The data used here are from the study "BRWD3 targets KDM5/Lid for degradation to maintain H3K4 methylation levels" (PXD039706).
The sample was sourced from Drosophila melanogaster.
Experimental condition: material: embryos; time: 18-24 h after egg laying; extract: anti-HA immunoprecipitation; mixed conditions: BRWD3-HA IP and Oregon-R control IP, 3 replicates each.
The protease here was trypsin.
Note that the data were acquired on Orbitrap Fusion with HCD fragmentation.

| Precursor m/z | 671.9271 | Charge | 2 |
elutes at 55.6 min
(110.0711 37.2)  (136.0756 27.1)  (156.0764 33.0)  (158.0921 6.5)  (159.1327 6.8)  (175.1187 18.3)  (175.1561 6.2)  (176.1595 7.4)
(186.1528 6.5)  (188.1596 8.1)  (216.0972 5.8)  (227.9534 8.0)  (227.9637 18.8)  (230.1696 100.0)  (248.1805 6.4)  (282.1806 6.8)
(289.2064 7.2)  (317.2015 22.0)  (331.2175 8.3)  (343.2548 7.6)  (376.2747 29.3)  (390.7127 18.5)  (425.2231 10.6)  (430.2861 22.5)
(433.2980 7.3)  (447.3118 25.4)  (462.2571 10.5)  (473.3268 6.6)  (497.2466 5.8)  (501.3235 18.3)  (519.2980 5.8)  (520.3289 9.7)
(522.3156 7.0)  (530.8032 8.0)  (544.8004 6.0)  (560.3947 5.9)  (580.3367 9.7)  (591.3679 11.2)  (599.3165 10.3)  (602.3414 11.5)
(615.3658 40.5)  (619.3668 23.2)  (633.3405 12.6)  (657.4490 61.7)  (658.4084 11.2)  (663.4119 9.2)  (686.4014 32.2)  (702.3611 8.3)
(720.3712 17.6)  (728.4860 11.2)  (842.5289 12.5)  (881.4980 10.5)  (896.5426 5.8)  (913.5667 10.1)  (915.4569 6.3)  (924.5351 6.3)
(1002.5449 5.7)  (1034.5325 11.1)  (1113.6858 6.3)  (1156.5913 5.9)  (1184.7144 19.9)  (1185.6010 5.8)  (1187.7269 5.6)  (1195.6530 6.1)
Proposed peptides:
- [TMT6plex]-SLANAPLAK[TMT6plex] - firm
PTMs: a TMT 6/10/11-plex tag on the N-terminus and a TMT 6/10/11-plex tag on K9 | Elemental formula: C55[13C]8H109N13[15N]2O16 | Precursor mass error: +0.8 ppm | Intensity explained: 47% | Residues the ladder does not order: none
Fragment annotation: whole tag = 230.1696 | int(APL) = 282.1806 | a1 = 289.2064 | b1 = 317.2015 | y1 = 376.2747 | b2 = 430.2861 | y2 = 447.3118 | a3 = 473.3268 | b3 = 501.3235 | y3 = 560.3947 | b4 = 615.3658 | y4 = 657.4490 | a5 = 658.4084 | p-NH3++ = 663.4119 | b5 = 686.4014 | y5 = 728.4860 | y6 = 842.5289 | b7 = 896.5426 | y7 = 913.5667